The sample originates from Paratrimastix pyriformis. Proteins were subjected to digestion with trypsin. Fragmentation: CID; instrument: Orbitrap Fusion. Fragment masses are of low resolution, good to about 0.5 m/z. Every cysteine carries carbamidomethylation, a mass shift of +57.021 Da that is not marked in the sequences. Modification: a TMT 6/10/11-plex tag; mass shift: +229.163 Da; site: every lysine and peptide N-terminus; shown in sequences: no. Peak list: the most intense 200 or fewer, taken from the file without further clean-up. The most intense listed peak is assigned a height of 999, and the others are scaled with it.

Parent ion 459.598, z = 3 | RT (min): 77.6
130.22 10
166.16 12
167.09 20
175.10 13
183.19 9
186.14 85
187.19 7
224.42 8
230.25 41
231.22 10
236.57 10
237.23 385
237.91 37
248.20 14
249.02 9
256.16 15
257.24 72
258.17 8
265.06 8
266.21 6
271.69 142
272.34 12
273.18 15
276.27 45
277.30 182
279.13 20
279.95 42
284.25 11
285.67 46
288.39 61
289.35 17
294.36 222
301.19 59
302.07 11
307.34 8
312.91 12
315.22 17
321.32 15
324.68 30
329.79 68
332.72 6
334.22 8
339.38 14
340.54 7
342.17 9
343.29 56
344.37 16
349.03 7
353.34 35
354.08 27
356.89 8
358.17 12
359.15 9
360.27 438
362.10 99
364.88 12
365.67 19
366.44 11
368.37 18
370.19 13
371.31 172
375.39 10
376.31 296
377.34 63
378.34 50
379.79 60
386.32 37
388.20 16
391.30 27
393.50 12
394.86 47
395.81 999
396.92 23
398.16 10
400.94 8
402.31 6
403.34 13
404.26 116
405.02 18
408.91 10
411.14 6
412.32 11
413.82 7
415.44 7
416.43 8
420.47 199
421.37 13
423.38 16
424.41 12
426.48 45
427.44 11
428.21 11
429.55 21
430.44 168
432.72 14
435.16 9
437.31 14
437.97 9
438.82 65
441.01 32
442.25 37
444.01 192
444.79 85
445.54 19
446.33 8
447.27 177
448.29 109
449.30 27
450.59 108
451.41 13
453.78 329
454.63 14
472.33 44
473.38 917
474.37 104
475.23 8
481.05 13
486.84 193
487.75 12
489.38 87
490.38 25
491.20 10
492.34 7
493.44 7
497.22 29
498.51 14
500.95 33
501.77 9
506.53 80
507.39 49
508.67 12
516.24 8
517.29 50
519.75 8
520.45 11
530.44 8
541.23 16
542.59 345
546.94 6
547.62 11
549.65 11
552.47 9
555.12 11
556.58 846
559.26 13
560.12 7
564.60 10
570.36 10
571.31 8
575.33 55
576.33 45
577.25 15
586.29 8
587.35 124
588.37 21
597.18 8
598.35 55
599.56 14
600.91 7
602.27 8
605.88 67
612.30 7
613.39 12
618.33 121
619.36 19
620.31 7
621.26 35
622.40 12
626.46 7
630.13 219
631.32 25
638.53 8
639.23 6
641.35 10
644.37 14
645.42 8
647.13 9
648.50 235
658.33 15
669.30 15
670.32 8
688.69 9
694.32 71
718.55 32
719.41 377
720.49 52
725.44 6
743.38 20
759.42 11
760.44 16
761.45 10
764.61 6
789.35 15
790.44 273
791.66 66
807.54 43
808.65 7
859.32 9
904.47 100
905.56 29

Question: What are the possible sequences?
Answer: VGMMAANPK
Estimated confidence: very high

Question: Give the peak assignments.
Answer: 237.23 y2++, 294.36 y3++, 324.68 b4++, 329.79 y4++, 360.27 b5++, 376.31 y1, 377.34 y1 M+1, 386.32 b2, 395.81 b6++, 444.01 b7-H2O++, 453.78 parent-H2O+++, 473.38 y2, 474.37 y2 M+1, 489.38 a3, 517.29 b3, 587.35 y3, 588.37 y3 M+1, 648.50 b4, 719.41 b5, 720.49 b5 M+1, 790.44 b6, 904.47 b7, 905.56 b7 M+1

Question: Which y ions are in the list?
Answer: y1, y2, y3 and y4.